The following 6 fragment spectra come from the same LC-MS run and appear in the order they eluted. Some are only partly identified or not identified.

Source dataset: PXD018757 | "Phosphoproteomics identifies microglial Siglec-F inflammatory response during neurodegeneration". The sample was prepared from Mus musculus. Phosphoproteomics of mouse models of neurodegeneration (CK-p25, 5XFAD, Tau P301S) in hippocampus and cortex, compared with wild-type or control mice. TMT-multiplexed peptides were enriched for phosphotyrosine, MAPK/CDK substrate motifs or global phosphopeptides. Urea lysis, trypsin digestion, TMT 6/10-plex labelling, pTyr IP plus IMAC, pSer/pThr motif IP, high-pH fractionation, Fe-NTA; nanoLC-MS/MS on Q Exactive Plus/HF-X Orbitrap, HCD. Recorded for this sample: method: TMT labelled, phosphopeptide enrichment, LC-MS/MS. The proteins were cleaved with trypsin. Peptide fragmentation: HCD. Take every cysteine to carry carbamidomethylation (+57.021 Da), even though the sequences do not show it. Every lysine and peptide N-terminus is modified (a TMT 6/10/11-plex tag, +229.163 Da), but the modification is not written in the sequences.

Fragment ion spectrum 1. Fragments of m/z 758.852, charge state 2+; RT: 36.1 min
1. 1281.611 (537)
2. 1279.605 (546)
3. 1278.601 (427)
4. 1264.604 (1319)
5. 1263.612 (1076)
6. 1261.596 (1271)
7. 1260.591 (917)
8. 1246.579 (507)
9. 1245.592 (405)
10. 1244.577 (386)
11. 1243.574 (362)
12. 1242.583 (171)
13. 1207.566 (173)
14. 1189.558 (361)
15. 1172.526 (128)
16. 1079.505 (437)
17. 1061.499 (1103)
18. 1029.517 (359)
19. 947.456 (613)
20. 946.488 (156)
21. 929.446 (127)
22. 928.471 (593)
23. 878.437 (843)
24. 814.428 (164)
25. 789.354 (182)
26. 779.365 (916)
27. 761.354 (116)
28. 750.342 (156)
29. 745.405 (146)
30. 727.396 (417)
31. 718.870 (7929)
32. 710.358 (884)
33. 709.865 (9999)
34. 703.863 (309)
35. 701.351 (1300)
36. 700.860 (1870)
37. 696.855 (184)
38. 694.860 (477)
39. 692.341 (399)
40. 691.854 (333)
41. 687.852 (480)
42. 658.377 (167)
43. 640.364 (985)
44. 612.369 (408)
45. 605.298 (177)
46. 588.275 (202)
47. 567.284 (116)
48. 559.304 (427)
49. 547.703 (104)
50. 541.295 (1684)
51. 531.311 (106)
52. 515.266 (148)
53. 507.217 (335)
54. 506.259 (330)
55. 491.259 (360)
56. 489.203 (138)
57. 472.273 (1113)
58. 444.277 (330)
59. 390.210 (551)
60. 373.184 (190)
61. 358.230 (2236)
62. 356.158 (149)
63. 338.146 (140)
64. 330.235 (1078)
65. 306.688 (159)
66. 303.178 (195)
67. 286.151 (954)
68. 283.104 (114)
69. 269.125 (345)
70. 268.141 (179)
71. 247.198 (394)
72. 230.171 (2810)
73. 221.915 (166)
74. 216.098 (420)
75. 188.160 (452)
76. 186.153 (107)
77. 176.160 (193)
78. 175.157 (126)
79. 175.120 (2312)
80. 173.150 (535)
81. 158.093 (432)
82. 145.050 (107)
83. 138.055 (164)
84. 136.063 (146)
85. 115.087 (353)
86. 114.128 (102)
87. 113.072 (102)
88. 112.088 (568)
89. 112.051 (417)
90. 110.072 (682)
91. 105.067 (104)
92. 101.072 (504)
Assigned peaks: 175.120 y1, 303.178 y2, 390.210 y3, 491.259 y4, 605.298 y5, 692.341 y6, 779.365 y7, 878.437 y8, 358.230 b1, 472.273 b2, 158.093 y1-NH3, 286.151 y2-NH3, 373.184 y3-NH3, 588.275 y5-NH3, 761.354 y7-H2O, 947.456 y9-H3PO4, 1061.499 y10-H3PO4, 541.295 b3-H3PO4, 640.364 b4-H3PO4, 727.396 b5-H3PO4, 814.428 b6-H3PO4, 928.471 b7-H3PO4, 1029.517 b8-H3PO4, 330.235 a1, 444.277 a2, 709.865 prec-H3PO4^2, 750.342 prec-NH3^2, 216.098 internal NT, 101.072 imm Q, 112.088 imm R-NH3, 230.171 whole tag
Candidate sequences:
  QNS(+79.97)VSSNTSQR [90%]
Chemical formula: C53[13C]4H99N19[15N]O26P | Cleavages seen: 10 of 10

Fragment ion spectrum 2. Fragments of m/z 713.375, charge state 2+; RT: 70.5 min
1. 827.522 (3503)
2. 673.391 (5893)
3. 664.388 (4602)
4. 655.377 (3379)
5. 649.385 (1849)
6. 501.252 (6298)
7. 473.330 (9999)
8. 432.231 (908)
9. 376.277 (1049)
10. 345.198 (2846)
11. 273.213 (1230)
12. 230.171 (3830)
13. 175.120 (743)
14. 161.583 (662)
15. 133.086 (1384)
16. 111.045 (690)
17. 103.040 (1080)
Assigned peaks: 376.277 y1, 473.330 y2, 827.522 y6, 345.198 b1, 432.231 b2, 501.252 b3-H3PO4, 664.388 prec-H3PO4^2, 230.171 whole tag
Candidate sequences:
  DSS(+79.97)PGSLPK [98%]
Chemical formula: C53[13C]8H103N12[15N]2O22P | Cleavages seen: 5 of 8

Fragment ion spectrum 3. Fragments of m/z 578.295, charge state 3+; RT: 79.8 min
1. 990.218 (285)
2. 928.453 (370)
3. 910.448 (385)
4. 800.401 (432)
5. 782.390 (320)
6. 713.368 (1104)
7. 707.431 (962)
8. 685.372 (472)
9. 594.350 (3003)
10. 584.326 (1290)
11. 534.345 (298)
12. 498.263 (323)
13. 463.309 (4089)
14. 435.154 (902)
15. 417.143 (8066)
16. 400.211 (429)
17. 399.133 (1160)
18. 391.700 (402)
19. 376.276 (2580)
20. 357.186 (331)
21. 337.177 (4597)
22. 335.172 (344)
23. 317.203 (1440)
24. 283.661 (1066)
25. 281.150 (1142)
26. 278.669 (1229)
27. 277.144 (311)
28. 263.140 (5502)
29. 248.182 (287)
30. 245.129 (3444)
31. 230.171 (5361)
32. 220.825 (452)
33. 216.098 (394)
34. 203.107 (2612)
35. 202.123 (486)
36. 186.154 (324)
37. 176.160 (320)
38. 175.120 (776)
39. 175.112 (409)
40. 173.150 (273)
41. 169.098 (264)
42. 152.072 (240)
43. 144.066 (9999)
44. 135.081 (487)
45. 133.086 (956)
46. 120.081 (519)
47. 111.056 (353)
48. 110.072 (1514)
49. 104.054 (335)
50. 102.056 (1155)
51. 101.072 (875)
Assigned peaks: 376.276 y1, 463.309 y2, 594.350 y3, 707.431 y4, 317.203 b1, 584.326 b4-H3PO4, 713.368 b5-H3PO4, 800.401 b6-H3PO4, 928.453 b7-H3PO4, 101.072 imm Q, 102.056 imm E, 104.054 imm M, 230.171 whole tag
Candidate sequences:
  SPST(+79.97)ESQLMSK [45%]
  SPS(+79.97)TESQLMSK [45%]
  SPSTES(+79.97)QLMSK [5%]

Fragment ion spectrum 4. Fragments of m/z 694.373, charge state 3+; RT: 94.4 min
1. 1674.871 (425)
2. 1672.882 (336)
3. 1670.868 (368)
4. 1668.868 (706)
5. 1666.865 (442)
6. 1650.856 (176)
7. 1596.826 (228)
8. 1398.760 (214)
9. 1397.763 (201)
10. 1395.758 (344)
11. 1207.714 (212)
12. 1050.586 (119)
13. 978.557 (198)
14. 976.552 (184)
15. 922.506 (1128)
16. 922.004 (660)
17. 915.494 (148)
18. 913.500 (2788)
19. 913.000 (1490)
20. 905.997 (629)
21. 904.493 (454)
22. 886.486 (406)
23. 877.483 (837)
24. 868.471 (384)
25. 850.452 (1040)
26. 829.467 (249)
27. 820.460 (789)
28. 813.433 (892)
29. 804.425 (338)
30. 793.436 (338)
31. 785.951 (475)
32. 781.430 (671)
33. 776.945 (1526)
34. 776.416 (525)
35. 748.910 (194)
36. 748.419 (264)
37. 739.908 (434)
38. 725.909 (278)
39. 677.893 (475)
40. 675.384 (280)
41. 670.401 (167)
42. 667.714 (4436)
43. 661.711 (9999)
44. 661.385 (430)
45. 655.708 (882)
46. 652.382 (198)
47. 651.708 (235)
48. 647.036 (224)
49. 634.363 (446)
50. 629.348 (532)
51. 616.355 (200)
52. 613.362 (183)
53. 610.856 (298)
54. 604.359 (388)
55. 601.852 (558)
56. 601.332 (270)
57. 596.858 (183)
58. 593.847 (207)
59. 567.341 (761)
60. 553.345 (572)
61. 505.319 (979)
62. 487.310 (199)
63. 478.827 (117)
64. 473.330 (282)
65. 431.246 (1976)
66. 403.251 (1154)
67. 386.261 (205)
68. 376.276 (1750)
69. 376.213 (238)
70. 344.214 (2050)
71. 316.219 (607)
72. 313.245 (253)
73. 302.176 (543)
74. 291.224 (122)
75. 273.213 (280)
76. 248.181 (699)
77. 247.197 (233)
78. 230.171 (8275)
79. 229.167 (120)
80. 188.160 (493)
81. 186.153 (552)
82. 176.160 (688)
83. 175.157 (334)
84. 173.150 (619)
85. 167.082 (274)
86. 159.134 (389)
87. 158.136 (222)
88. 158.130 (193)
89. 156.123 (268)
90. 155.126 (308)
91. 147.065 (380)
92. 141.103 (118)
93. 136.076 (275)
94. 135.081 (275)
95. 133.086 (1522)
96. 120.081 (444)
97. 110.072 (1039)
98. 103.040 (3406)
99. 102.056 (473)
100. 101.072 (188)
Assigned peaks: 376.276 y1, 505.319 y2, 634.363 y3, 781.430 y4, 1650.856 y9, 344.214 b1, 431.246 b2, 629.348 b4, 776.416 b5, 567.341 b6^2, 487.310 y2-H2O, 616.355 y3-H2O, 850.452 y5-H3PO4, 1207.714 y6-H3PO4, 604.359 y6-H3PO4^2, 677.893 y7-H3PO4^2, 776.945 y9-H3PO4^2, 820.460 y10-H3PO4^2, 601.852 b7-H3PO4^2, 675.384 b8-H3PO4^2, 739.908 b9-H3PO4^2, 804.425 b10-H3PO4^2, 316.219 a1, 403.251 a2, 748.419 a5, 661.711 prec-H3PO4^3, 102.056 imm E, 120.081 imm F, 230.171 whole tag
Candidate sequences:
  NSPTFKS(+79.97)FEEK [99%]
Chemical formula: C83[13C]12H149N17[15N]3O29P | Cleavages seen: 9 of 10

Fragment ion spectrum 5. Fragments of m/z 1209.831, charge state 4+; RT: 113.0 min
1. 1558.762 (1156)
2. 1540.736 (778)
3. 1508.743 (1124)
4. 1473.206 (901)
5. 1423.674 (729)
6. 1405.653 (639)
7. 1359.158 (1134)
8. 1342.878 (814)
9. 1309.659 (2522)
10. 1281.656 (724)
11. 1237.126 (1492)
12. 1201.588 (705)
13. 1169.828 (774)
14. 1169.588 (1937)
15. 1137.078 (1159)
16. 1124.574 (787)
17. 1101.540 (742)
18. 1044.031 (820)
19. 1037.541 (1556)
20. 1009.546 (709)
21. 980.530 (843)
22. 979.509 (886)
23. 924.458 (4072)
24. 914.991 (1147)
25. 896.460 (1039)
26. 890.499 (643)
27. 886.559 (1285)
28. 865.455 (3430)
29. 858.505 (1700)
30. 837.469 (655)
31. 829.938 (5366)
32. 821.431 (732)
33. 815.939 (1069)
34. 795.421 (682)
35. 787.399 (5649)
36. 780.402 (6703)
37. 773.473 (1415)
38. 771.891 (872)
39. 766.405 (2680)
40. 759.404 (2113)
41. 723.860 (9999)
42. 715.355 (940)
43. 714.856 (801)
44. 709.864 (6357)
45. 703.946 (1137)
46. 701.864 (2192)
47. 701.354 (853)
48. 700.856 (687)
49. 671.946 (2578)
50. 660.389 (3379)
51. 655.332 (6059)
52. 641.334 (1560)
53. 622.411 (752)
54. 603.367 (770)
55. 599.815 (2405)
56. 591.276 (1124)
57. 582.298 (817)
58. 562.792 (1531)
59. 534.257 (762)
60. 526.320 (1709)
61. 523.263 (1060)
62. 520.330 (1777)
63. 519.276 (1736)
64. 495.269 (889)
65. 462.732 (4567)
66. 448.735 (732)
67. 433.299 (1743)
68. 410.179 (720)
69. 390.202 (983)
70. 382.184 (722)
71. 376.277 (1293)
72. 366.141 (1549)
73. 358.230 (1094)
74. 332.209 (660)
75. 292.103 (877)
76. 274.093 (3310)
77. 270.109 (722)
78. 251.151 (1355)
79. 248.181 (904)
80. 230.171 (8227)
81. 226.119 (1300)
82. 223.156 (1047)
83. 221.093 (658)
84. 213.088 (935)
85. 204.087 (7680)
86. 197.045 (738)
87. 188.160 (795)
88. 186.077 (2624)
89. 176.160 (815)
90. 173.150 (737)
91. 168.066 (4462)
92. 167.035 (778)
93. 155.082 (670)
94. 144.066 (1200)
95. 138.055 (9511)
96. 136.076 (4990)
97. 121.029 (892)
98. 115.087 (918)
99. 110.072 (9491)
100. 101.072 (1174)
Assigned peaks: 376.277 y1, 433.299 y2, 520.330 y3, 837.469 y6, 703.946 y9^2, 890.499 y12^2, 390.202 b1, 534.257 b3, 591.276 b4, 787.399 b6, 924.458 b7, 462.732 b7^2, 1037.541 b8, 519.276 b8^2, 1124.574 b9, 562.792 b9^2, 1309.659 b11, 655.332 b11^2, 723.860 b12^2, 780.402 b13^2, 829.938 b14^2, 865.455 b15^2, 914.991 b16^2, 979.509 b17^2, 1044.031 b18^2, 1101.540 b19^2, 1201.588 b21^2, 603.367 y4-CH4SO, 660.389 y5-CH4SO, 773.473 y6-CH4SO, 886.559 y7-CH4SO, 1342.878 y9-CH4SO, 671.946 y9-CH4SO^2, 858.505 y12-CH4SO^2, 1540.736 y24-H3PO4^2, 582.298 b10-H2O^2, 714.856 b12-H2O^2, 715.355 b12-NH3^2, 771.891 b13-NH3^2, 821.431 b14-NH3^2, 759.404 a6, 896.460 a7, 1009.546 a8, 1281.656 a11, 155.082 internal GP, 223.156 internal HI-CO, 251.151 internal HI, 410.179 internal SGQH, 101.072 imm Q, 110.072 imm H, 230.171 whole tag
Candidate sequences:
  CGSGPVHISGQHLVAVEEDAES(+79.97)EDEDEEDVKLLGM(+15.99)SGK [99%]
Chemical formula: C191[13C]12H327N49[15N]3O77PS2 | Cleavages seen: 23 of 37

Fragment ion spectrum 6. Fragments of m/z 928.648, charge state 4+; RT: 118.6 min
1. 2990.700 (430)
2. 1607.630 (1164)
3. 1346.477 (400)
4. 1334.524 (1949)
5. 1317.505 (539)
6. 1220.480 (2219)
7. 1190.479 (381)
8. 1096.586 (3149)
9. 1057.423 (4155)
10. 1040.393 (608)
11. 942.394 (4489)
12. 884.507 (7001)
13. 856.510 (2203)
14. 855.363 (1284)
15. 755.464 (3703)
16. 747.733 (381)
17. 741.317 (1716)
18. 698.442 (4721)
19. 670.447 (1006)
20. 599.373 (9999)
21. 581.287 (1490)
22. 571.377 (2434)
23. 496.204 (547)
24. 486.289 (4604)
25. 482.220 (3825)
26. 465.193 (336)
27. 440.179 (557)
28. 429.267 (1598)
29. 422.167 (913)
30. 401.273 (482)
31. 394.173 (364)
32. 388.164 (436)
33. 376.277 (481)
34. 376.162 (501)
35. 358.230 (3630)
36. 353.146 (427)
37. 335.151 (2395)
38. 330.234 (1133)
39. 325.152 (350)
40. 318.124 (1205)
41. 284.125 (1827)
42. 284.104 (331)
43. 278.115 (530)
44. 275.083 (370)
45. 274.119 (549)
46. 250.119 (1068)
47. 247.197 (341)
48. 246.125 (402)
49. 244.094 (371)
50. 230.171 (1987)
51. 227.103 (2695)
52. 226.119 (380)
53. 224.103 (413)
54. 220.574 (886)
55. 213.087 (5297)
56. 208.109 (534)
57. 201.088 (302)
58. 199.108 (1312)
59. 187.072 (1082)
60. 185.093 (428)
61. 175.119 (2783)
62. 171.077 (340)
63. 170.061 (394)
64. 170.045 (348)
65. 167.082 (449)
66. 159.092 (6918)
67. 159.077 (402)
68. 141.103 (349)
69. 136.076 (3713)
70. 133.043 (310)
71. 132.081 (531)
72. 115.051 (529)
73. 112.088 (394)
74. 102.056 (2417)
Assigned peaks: 175.119 y1, 335.151 y2, 482.220 y3, 581.287 y4, 741.317 y5, 855.363 y6, 942.394 y7, 1057.423 y8, 1220.480 y9, 1334.524 y10, 1607.630 y12, 358.230 b1, 429.267 b2, 486.289 b3, 599.373 b4, 698.442 b5, 755.464 b6, 884.507 b7, 1096.586 b9, 318.124 y2-NH3, 465.193 y3-NH3, 1040.393 y8-NH3, 1317.505 y10-NH3, 330.234 a1, 401.273 a2, 571.377 a4, 670.447 a5, 856.510 a7, 159.077 internal GT, 185.093 internal PD-CO, 187.072 internal GE, 199.108 internal EP-CO, 213.087 internal PD, 227.103 internal EP, 246.125 internal SW-CO, 250.119 internal NY-CO, 274.119 internal SW, 275.083 internal NC, 278.115 internal NY, 284.125 internal GEP, 388.164 internal SWN, 496.204 internal PDPEG, 102.056 imm E, 112.088 imm R-NH3, 133.043 imm C(cam), 136.076 imm Y, 159.092 imm W, 230.171 whole tag
Candidate sequences:
  QAGLVGEPDPEGSS(+79.97)PGTSESWNYDSNCVFCR [60%]
  QAGLVGEPDPEGS(+79.97)SPGTSESWNYDSNCVFCR [15%]
  QAGLVGEPDPEGSSPGTS(+79.97)ESWNYDSNCVFCR [10%]
  QAGLVGEPDPEGSSPGT(+79.97)SESWNYDSNCVFCR [5%]